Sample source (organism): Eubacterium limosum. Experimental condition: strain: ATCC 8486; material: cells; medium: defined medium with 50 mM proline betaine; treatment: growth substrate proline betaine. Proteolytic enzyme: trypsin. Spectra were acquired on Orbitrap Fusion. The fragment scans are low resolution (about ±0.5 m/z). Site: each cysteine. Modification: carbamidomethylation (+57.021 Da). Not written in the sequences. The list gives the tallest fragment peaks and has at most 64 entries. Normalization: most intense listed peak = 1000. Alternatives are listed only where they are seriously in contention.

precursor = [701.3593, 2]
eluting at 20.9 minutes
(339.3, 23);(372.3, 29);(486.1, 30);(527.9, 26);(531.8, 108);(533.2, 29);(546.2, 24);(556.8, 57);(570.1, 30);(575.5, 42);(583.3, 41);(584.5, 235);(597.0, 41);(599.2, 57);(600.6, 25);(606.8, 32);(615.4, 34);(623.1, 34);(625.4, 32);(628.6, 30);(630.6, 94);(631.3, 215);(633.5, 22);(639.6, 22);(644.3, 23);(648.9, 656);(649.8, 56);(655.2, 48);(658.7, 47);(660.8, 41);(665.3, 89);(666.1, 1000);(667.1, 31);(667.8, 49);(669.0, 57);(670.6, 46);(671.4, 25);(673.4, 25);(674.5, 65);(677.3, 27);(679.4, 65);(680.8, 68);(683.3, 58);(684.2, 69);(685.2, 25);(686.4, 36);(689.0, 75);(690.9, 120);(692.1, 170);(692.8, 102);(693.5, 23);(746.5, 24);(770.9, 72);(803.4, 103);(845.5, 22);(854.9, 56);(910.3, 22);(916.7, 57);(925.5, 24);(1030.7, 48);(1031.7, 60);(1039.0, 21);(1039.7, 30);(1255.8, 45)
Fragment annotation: 803.4 (y7), 1030.7 (y9), 584.5 (y10^2), 666.1 (y11^2), 372.3 (b3), 486.1 (b4), 599.2 (b5), 1255.8 (b11), 686.4 (y6-H2O), 692.1 (parent-H2O^2)
ID: AYHNLVENNLSK (confident, 99%)
Modified residues: none; Chemical formula: C61H96N18O20; Mass error: -0.6 ppm; Bonds covered: 6 of 11; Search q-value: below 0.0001; Precursor neutral mass: 1400.704 Da; Stretches of unproven order: V6-S11